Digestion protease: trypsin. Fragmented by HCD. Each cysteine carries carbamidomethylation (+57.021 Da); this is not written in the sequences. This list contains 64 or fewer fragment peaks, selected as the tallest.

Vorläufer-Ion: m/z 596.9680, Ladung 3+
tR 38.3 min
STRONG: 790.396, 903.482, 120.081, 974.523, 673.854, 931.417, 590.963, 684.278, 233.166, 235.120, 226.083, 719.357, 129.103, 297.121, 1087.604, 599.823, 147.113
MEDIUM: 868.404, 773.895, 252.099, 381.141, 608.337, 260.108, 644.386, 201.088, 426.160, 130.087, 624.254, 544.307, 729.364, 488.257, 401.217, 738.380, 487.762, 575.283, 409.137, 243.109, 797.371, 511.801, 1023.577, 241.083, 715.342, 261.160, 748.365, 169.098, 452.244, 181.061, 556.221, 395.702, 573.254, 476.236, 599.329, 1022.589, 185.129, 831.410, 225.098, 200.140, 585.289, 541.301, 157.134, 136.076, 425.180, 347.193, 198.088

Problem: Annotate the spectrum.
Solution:
- y1 +K, 147.113
- y3 +AE, 347.193
- y4 +E, 476.236
- y6 +KD, 719.357
- y7 +A, 790.396
- y7++, 395.702
- y8 +I, 903.482
- y8++, 452.244
- y9 +A, 974.523
- y9++, 487.762
- y10 +L, 1087.604
- y10++, 544.307
- y11++ +Q, 608.337
- y12++ +M, 673.854
- y13++ +E, 738.380
- y14++ +A, 773.895
- b2 +QN, 243.109
- b11++, 599.823
- y1-H2O, 129.103
- y1-NH3, 130.087
- y5-H2O, 573.254
- y11-H2O++, 599.329
- y13-H2O++, 729.364
- b2-H2O, 225.098
- b2-NH3, 226.083
- b3-NH3, 297.121
- b4-H2O, 425.180
- b4-NH3, 426.160
- b5-H2O, 556.221
- b6-H2O, 684.278
- b7-H2O, 797.371
- b8-H2O, 868.404
- b14-H2O++, 748.365
- precursor-H2O+++, 590.963
- int LA-CO, 157.134
- int LA, 185.129
- int AK, 200.140
- int AE, 201.088
- int MQ, 260.108

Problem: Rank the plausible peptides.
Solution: QNAEMQLAIAKDEAEK (99%)

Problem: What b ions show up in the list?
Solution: b2 and b11.

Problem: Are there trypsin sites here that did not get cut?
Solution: Yes; the enzyme missed 1, after K11.

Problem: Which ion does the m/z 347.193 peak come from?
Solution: It is y3 at m/z 347.193: the last 3 residues (AEK), charge 1+.

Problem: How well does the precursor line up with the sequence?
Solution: Calculated m/z: 596.9647; error: +5.5 ppm.